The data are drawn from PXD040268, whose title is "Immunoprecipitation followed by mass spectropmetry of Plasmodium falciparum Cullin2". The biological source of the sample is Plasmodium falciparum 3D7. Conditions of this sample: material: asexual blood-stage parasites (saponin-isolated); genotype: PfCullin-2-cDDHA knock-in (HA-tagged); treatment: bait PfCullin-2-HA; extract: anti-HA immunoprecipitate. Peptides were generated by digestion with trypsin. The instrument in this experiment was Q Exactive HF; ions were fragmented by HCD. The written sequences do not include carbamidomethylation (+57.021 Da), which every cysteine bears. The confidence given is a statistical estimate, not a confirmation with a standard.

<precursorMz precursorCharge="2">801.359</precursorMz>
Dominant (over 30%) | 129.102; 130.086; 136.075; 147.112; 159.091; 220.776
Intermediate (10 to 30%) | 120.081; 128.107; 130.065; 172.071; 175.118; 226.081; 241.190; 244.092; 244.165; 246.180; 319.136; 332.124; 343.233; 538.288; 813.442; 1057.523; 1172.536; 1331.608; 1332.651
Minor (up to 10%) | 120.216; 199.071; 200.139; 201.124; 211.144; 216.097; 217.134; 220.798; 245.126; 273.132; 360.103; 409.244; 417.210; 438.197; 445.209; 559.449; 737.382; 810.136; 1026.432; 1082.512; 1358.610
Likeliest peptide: ENWDDEFKEYVK
Posterior probability: 99%
Mods: none
Elemental formula: C73H100N16O25
Theoretical neutral mass: 1600.7046 Da
Share of listed intensity explained: 50%
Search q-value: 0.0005
From protein: Phosphoethanolamine N-methyltransferase (PMT, Q8IDQ9)
Protein positions: 166-177
Taxon: Plasmodium falciparum
Neutral mass: 1600.703 Da
Order not fixed by the main ion series: E1-N2, D5-E6, F7-K8
Labelled peaks:
147.11  y1
246.18  y2
409.24  y3
538.29  y4
813.44  y6
1057.52  y8
1172.54  y9
1358.61  y10
244.09  b2
129.10  y1-H2O
130.09  y1-NH3
226.08  b2-H2O
216.10  a2
360.10  int. DDE
120.08  immonium F
136.08  immonium Y
159.09  immonium W